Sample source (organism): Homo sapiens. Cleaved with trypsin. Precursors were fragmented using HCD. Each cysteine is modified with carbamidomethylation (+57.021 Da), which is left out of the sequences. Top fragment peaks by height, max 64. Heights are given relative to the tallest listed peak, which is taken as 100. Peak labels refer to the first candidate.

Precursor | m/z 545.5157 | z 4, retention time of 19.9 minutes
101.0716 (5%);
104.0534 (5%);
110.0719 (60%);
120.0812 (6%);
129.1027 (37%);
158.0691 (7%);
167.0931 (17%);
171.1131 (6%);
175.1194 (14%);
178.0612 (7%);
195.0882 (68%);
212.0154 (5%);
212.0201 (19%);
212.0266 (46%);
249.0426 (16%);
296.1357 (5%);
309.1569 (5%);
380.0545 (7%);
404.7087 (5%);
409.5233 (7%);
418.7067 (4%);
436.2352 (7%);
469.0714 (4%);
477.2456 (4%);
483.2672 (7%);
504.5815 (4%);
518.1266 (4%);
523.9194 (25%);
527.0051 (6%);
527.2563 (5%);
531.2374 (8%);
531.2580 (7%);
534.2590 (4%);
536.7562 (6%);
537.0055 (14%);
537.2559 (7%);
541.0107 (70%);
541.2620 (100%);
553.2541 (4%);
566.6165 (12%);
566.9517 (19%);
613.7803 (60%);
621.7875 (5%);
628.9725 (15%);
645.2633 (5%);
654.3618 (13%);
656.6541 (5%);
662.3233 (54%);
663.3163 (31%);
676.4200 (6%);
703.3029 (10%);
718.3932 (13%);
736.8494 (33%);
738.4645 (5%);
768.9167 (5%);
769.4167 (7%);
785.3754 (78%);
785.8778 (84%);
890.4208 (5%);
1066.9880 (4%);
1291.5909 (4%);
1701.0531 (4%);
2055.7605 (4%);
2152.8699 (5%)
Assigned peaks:
175.1194 y1
613.7803 y11++
409.5233 y11+++
663.3163 y12++
736.8494 y13++
785.3754 y14++
523.9194 y14+++
566.6165 y15+++
662.3233 y18+++
531.2580 y19++++
195.0882 b2
296.1357 b3
477.2456 b9++
418.7067 b8-H2O++
167.0931 a2
541.0107 precursor-H2O++++
541.2620 precursor-NH3++++
110.0719 imm(H)
120.0812 imm(F)
566.9517 y15+++ iso1
785.8778 y14++ iso1
Sequence: GHTGEKPFVCGVCGAGFSRR, 90%
Chemical formula: C92H143N31O27S2 | Theoretical neutral mass: 2178.0211 Da | Matched intensity: 68% | Bonds covered: 9 of 19 | Protein: Zinc finger protein 316 (ZNF316, A6NFI3) | Location: 768-787